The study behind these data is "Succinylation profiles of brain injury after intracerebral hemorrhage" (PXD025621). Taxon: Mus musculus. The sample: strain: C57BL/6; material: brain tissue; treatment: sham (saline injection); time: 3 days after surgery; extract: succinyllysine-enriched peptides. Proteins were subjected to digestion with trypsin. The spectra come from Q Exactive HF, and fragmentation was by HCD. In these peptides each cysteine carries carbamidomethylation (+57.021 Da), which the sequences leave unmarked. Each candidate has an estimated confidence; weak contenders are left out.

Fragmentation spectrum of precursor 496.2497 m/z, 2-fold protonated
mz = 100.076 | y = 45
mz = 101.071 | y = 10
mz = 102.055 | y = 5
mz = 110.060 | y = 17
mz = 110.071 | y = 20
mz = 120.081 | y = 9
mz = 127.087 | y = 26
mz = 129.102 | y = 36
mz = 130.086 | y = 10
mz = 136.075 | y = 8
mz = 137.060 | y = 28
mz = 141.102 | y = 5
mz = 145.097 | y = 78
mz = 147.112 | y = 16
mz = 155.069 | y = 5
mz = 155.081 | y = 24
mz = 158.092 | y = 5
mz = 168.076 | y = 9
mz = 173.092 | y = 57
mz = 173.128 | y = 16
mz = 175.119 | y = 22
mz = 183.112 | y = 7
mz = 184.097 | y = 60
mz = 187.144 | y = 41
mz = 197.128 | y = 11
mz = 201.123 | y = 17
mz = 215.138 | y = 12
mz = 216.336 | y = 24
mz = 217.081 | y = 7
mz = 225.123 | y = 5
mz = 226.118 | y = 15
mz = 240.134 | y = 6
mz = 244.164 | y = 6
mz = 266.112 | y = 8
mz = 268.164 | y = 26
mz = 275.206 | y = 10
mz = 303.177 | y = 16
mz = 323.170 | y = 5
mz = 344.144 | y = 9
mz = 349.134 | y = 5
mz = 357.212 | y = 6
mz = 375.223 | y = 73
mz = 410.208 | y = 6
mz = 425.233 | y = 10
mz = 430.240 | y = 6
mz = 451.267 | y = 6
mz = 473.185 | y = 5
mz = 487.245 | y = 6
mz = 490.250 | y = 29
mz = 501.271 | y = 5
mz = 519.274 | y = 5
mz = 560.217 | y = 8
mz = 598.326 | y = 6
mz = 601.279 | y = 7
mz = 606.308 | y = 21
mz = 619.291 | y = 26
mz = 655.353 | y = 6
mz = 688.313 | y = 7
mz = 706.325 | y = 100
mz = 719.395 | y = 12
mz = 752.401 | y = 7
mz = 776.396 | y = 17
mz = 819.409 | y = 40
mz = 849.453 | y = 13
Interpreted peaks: 147.112: y1 +K, 375.223: y2 +K[Succinyl], 490.250: y3 +D, 619.291: y4 +E, 706.325: y5 +S, 819.409: y6 +L, 410.208: y6++, 173.092: b2 +AT, 129.102: y1-H2O, 130.086: y1-NH3, 357.212: y2-H2O, 601.279: y4-H2O, 688.313: y5-H2O, 155.081: b2-H2O, 268.164: b3-H2O, 145.097: a2, 487.245: p-H2O++, 173.128: internal-LS-CO, 183.112: internal-LS-H2O, 187.144: internal-TL-CO, 197.128: internal-TL-H2O, 201.123: internal-LS, 215.138: internal-TL, 217.081: internal-SE, 344.144: internal-DK[Succinyl], 473.185: internal-EDK[Succinyl], 560.217: internal-SEDK[Succinyl], 102.055: imm. E
Candidate peptides:
- ATLSEDK[Succinyl]K | 0.99
PTMs: succinylation on K7 | Molecular formula: C41H70N10O18 | Bonds covered: 6 of 7 | Taxon: Mus musculus | Precursor neutral mass: 990.485 Da | Residues the ladder does not order: A1-T2